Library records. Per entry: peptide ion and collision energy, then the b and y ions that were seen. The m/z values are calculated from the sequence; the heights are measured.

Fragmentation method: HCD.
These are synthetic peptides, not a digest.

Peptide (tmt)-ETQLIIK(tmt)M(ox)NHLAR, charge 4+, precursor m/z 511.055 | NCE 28
359.2401,200 <y3+>
496.2990,200 <y4+>
557.8213,600 <y7++>
588.3190,1000 <b3+>
614.3633,1000 <y8++>
670.9053,400 <y9++>
701.4031,800 <b4+>

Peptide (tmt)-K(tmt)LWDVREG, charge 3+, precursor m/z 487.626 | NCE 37
294.2177,70 <b1++>
350.7597,60 <b2++>
361.1830,20 <y3+>
443.7994,60 <b3++>
460.2514,830 <y4+>
501.3128,1000 <b4++>
550.8470,70 <b5++>
575.2784,40 <y5+>
587.4281,10 <b1+>
761.3577,30 <y6+>
874.4418,40 <y7+>

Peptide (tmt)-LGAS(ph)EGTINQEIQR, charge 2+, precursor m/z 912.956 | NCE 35
175.1190,1000 <y1+>
303.1775,200 <y2+>
343.2543,960 <b1+>
400.2757,630 <b2+>
416.2616,490 <y3+>
471.3128,430 <b3+>
545.3042,140 <y4+>
673.3628,110 <y5+>
787.4057,320 <y6+>
900.4897,150 <y7+>
1001.5374,70 <y8+>
1058.5588,400 <y9+>
1187.6014,270 <y10+>

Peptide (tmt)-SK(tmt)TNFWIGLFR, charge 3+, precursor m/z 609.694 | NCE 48
175.1190,1000 <y1+>
317.2022,160 <b1+>
322.1874,150 <y2+>
337.7337,90 <b2++>
388.2575,110 <b3++>
435.2714,60 <y3+>
445.2790,920 <b4++>
492.2929,350 <y4+>
518.8132,690 <b5++>
605.3770,270 <y5+>
611.8528,290 <b6++>
668.3949,60 <b7++>
696.9056,50 <b8++>
791.4563,130 <y6+>
889.5507,60 <b4+>
938.5247,60 <y7+>
1052.5676,50 <y8+>
1153.6152,40 <y9+>

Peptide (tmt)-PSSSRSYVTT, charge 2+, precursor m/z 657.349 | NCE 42
120.0655,800 <y1+>
221.1132,900 <y2+>
372.7137,800 <b5++>
414.2550,550 <b2+>
416.2297,600 <b6++>
497.7614,950 <b7++>
501.2870,800 <b3+>
547.2956,500 <b8++>
570.2770,350 <y5+>
588.3190,1000 <b4+>
597.8195,600 <b9++>
813.4101,550 <y7+>
900.4421,550 <y8+>
987.4742,450 <y9+>
994.5155,850 <b7+>
1093.5840,350 <b8+>

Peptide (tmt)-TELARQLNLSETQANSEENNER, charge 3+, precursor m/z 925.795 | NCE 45
175.1190,1000 <y1+>
304.1616,150 <y2+>
331.2179,240 <b1+>
400.7450,230 <b5++>
418.2045,150 <y3+>
460.2605,810 <b2+>
464.7743,80 <b6++>
521.3163,50 <b7++>
532.2474,450 <y4+>
573.3445,820 <b3+>
578.3378,440 <b8++>
634.8798,170 <b9++>
644.3817,570 <b4+>
661.2900,300 <y5+>
678.3959,220 <b10++>
742.9172,340 <b11++>
790.3326,120 <y6+>
793.4410,140 <b12++>
800.4828,290 <b5+>
857.4703,170 <b13++>
877.3646,270 <y7+>
928.5413,60 <b6+>
950.0103,80 <b15++>
991.4075,260 <y8+>
1041.6254,60 <b7+>
1062.4447,280 <y9+>
1155.6683,100 <b8+>
1190.5032,100 <y10+>
1291.5509,160 <y11+>
1420.5935,40 <y12+>
1507.6255,70 <y13+>

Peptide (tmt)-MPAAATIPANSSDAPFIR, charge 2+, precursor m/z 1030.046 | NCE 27
175.1190,90 <y1+>
361.2107,1000 <b1+>
458.2635,30 <b2+>
529.3006,70 <b3+>
532.3242,70 <y4+>
600.3377,130 <b4+>
603.3613,650 <y5+>
671.3748,120 <b5+>
772.4225,150 <b6+>
849.9441,100 <y17++>
885.5065,320 <b7+>
892.4523,10 <y8+>
1006.4952,20 <y9+>
1077.5323,10 <y10+>
1174.5851,340 <y11+>
1287.6692,30 <y12+>
1388.7168,50 <y13+>
1456.7303,90 <b13+>
1459.7540,40 <y14+>
1527.7675,10 <b14+>
1530.7911,10 <y15+>
1698.8810,110 <y17+>

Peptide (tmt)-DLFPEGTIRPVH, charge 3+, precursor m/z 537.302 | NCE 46
156.0768,500 <y1+>
255.1452,30 <y2+>
345.1971,1000 <b1+>
352.1979,130 <y3+>
458.2812,870 <b2+>
508.2990,40 <y4+>
605.3496,520 <b3+>
621.3831,40 <y5+>
629.8533,10 <b9++>
678.3797,10 <b10++>
722.4308,20 <y6+>
779.4523,160 <y7+>
831.4450,20 <b5+>
888.4664,10 <b6+>
908.4948,80 <y8+>
989.5141,10 <b7+>
1005.5476,40 <y9+>